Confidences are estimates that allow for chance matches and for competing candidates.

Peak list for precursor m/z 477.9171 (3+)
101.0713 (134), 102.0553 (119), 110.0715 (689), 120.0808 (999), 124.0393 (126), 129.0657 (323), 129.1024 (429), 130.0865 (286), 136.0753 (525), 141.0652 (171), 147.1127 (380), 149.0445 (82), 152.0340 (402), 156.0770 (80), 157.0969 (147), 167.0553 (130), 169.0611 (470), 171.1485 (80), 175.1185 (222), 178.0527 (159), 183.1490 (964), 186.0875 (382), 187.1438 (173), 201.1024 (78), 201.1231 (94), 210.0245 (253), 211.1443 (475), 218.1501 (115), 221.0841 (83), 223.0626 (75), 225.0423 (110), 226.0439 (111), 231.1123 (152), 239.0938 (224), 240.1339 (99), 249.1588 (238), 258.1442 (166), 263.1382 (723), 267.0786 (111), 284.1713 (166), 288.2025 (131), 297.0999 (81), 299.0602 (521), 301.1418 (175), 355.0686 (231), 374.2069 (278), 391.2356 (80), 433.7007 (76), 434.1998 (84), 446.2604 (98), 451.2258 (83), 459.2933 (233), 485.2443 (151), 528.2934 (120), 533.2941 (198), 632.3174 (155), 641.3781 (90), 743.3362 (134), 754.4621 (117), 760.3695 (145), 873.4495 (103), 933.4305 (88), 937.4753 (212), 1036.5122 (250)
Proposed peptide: GQPIYIQFSNHK
Estimated confidence: 99%
Alternatives: none
Modified residues: none | Chemical formula: C66H98N18O18 | Error: -0.8 ppm | Bonds covered: 8 of 11 | Observed mass: 1430.729 Da | Order not fixed by the main ion series: G1-Q2, P3-I4, S9-N10
Ions assigned:
mz,ion
120.0808,immonium F
110.0715,immonium H
136.0753,immonium Y
169.0611,b2-NH3
129.1024,y1-H2O
186.0875,b2
147.1127,y1
130.0865,y1-NH3
374.2069,int(PIY)
1036.5122,y8
284.1713,y2
632.3174,y5
485.2443,y4
760.3695,y6
743.3362,y6-NH3
101.0713,immonium Q
873.4495,y7

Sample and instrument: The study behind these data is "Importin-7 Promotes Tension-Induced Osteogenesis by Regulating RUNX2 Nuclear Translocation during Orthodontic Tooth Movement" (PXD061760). Organism: Rattus norvegicus. Recorded for this sample: material: bone marrow mesenchymal stem cells (lysate); pull-down: anti-IPO7 antibody; extract: immunoprecipitate. Digestion of the proteins employed trypsin. The data come from Q Exactive. Fragment peaks have been charge-reduced to 1+ wherever their charge could be determined.